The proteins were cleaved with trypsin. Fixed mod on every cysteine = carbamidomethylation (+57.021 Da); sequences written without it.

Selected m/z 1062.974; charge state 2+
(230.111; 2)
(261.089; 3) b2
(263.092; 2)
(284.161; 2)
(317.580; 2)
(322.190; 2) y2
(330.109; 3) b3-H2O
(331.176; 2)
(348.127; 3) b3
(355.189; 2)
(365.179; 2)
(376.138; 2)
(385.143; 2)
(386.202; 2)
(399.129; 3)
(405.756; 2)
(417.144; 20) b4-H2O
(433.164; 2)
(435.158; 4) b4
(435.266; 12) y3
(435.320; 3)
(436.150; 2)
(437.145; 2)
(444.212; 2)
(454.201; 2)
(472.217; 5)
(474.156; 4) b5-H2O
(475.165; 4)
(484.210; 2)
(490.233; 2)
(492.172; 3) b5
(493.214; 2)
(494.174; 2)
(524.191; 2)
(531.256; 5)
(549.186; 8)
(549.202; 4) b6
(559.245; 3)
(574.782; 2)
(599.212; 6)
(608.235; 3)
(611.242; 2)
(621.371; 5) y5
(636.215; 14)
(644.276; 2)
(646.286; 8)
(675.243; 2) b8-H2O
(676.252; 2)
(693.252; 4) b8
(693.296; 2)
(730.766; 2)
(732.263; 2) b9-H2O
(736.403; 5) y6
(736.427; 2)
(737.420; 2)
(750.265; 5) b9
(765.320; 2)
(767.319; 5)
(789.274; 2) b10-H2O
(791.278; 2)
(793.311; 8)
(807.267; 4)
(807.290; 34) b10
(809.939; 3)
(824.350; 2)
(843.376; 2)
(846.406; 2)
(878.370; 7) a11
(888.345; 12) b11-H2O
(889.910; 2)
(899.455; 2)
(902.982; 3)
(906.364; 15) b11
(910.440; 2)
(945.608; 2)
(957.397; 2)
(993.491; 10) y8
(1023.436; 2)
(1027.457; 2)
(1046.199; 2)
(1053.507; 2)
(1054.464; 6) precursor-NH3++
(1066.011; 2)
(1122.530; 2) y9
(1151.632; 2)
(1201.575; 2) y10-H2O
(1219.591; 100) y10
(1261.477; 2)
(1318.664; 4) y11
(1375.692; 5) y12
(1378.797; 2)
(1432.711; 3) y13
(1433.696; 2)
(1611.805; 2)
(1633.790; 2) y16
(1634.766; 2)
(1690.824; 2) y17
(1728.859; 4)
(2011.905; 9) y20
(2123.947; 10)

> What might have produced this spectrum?
[+42.0106]-AM[+15.9949]SSGGSGGGVPEQEDSVLFR 99%